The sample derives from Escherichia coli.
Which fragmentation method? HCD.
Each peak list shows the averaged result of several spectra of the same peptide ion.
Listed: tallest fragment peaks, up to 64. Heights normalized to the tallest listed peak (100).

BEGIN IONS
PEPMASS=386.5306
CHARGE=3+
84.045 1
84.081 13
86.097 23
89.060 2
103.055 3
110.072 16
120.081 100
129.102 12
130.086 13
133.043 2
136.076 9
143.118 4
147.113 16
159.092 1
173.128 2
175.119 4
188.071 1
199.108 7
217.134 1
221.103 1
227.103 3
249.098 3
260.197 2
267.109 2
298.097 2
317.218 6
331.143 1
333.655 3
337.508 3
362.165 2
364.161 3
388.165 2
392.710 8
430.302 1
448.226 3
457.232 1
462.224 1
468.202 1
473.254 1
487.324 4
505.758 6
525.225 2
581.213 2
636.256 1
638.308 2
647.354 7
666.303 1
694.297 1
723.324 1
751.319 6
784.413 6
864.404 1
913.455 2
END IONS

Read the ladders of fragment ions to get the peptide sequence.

The precursor has m/z 386.5306 and charge 3+, which gives a neutral mass of 1156.570 Da.

The y ions, taken from the C-terminus, build up from water plus a proton (19.018):
y1 147.113: +128.095 = K
y2 260.197: +113.084 = L/I
y3 317.218: +57.021 = G
y4 430.302: +113.084 = L/I
y5 487.324: +57.022 = G
y? 647.354: +160.030 = possibly C + G (order not shown)
y? 784.413: +137.059 = H
y? 913.455: +129.042 = E
Remainder from the last y ion to MH+: 244.12 = possibly F + P, or L/I + M (order not shown)

These singly charged ions give only part of the sequence: [244.12 Da]EH[160.030 Da]GLGLK. Any L could be I.

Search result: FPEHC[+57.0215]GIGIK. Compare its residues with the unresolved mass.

Gap 244.12 -> FP (244.121)
Gap 160.030 -> C[+57.0215] (160.031)
Total: 1156.570 Da calculated, 1156.570 Da from the precursor.

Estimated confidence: near certain
Assignments: y1+ (147.113), y2+ (260.197), y3+ (317.218), y4+ (430.302), y5+ (487.324), y6+ (647.354), y7+ (784.413), y7++ (392.710), y8+ (913.455), y8++ (457.232), y9++ (505.758), y9+++ (337.508), y1-H2O+ (129.102), y1-NH3+ (130.086), y8-H2O++ (448.226), a2+ (217.134), int PE-CO (199.108), int PE (227.103), int EH-H2O (249.098), int EH (267.109), int HC[+57.0215] (298.097), int C[+57.0215]GI (331.143), int PEH (364.161), int C[+57.0215]GIG (388.165), int HC[+57.0215]GI (468.202), int PEHC[+57.0215]G (581.213), int PEHC[+57.0215]GI (694.297), imm(E-H2O) (84.045), imm(K-NH3) (84.081), imm(L/I) (86.097), imm(H) (110.072), imm(F) (120.081), imm(C(cam)) (133.043)